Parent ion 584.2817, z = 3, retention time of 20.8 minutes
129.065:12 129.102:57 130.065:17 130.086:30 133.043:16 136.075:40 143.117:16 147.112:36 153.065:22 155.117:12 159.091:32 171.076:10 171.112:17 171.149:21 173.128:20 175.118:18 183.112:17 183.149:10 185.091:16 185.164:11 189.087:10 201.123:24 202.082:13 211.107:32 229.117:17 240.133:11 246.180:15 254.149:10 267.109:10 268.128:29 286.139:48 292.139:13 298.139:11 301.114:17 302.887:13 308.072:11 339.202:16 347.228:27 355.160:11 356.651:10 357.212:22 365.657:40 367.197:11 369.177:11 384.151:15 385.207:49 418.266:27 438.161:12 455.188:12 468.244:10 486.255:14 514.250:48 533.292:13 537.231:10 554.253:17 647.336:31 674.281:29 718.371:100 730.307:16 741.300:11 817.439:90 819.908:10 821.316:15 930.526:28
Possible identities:
* (ac)-VSGVEC(cam)M(ox)IVANDATVK, probability 0.90
PTMs: acetylation on the N-terminus, carbamidomethylation on C6 and oxidation on M7; Formula: C72H123N19O27S2; Calculated mass: 1749.8277 Da; Mass error: -2.5 ppm; Matched intensity: 61%; Bond coverage: 14 of 15; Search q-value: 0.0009; From protein: Methylcrotonoyl-CoA carboxylase beta chain, mitochondrial (Mccc2, Q3ULD5); Species: Mus musculus; Observed mass: 1749.823 Da
Ions assigned:
- 129.10: y1-H2O
- 130.09: y1-NH3
- 133.04: imm C(cam)
- 143.12: VA-CO internal
- 147.11: y1
- 171.11: VA internal
- 201.12: a2
- 211.11: b2-H2O
- 229.12: b2
- 246.18: y2
- 268.13: b3-H2O
- 286.14: b3
- 301.11: AND internal
- 308.07: C(cam)M(ox) internal
- 347.23: y3
- 357.21: a4
- 367.20: b4-H2O
- 385.21: b4
- 418.27: y4
- 486.26: a5
- 514.25: b5
- 533.29: y5
- 647.34: y6
- 674.28: b6
- 718.37: y7
- 817.44: y8
- 821.32: b7
- 930.53: y9

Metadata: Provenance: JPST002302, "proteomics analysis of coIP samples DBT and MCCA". Taxonomy: Mus musculus. Protease for the digest: trypsin. Instrument: Q Exactive (fragmentation by HCD).